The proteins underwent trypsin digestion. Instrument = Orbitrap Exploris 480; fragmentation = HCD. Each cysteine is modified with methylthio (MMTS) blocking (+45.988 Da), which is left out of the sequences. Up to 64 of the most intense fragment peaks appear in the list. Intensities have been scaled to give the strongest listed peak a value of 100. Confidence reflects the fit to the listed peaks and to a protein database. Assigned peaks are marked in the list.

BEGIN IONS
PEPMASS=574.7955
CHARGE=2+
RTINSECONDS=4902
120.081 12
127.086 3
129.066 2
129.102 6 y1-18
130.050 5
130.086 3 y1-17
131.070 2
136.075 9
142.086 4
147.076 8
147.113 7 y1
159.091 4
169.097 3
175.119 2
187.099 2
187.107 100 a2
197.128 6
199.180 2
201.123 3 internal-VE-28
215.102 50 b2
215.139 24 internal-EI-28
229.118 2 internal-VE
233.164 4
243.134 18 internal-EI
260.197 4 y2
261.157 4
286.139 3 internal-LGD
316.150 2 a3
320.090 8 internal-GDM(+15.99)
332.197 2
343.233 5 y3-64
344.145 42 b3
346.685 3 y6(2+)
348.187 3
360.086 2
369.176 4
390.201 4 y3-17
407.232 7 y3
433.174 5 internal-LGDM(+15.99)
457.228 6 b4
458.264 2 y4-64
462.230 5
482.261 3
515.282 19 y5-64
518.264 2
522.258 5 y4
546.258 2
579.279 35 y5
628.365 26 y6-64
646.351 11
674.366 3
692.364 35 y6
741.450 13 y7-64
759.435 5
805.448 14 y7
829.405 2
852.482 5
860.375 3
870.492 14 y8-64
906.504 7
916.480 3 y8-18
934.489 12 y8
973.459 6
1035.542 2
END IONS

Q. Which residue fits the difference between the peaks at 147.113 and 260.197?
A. That is a gap of 113.084, so it matches leucine or isoleucine (L/I) (residue mass 113.084).

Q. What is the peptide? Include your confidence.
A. DVEILGDM(+15.99)LK
ID confidence: confident, 99%
Also possible: n/a

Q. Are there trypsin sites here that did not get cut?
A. No missed cleavages.